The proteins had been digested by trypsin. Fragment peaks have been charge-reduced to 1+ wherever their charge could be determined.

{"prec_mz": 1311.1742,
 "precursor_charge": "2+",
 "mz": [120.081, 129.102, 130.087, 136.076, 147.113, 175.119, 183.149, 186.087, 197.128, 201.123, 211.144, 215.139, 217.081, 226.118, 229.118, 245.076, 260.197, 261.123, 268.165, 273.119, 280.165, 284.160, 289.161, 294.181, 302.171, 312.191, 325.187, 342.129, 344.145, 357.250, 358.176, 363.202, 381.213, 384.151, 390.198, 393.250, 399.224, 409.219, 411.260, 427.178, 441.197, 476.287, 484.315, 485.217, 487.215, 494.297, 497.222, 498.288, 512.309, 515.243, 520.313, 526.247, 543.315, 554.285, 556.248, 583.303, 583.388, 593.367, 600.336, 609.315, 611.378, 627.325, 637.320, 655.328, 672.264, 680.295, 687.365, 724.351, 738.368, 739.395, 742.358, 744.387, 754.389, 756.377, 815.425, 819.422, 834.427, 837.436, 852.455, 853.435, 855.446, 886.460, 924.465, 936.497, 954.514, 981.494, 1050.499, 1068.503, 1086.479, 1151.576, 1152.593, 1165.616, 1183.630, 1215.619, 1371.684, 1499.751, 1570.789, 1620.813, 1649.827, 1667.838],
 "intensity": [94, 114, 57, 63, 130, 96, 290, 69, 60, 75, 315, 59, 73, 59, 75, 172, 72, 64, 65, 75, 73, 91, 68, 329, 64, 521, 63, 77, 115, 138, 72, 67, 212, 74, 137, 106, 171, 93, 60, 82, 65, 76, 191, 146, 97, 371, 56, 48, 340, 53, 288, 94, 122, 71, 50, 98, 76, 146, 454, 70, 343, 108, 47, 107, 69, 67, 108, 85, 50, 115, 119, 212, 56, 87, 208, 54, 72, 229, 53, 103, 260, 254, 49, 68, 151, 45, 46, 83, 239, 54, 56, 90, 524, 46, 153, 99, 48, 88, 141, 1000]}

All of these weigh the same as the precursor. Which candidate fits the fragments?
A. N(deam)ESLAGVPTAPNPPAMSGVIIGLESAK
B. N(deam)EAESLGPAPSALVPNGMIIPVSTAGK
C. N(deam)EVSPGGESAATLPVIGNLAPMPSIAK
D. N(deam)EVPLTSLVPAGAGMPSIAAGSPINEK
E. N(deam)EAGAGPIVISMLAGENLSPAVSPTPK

Which one? D, N(deam)EVPLTSLVPAGAGMPSIAAGSPINEK.

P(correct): 99%
Annotated peaks: y1-18 at 129.102 | y1-17 at 130.087 | y1 at 147.113 | int. GAG at 186.087 | a2 at 217.081 | int. PAG at 226.118 | b2 at 245.076 | int. VPA at 268.165 | int. LTS-18 at 284.160 | int. PLT-18 at 294.181 | int. LTS at 302.171 | int. PLT at 312.191 | int. PIN at 325.187 | b3 at 344.145 | y3 at 390.198 | int. PLTS at 399.224 | int. VPLT at 411.260 | b4 at 441.197 | int. PAGAGM at 485.217 | int. PLTSL at 512.309 | b5 at 554.285 | y5-17 at 583.303 | y5 at 600.336 | int. PLTSLV at 611.378 | b6-18 at 637.320 | b6 at 655.328 | y6 at 687.365 | b7-18 at 724.351 | b7 at 742.358 | y7 at 744.387 | y8 at 815.425 | y18(2+) at 834.427 | b8-18 at 837.436 | b8 at 855.446 | y9 at 886.460 | b9-18 at 936.497 | b9 at 954.514 | y12-18 at 1165.616 | y12 at 1183.630 | y14 at 1371.684 | y16 at 1499.751 | y17 at 1570.789 | y18-18 at 1649.827 | y18 at 1667.838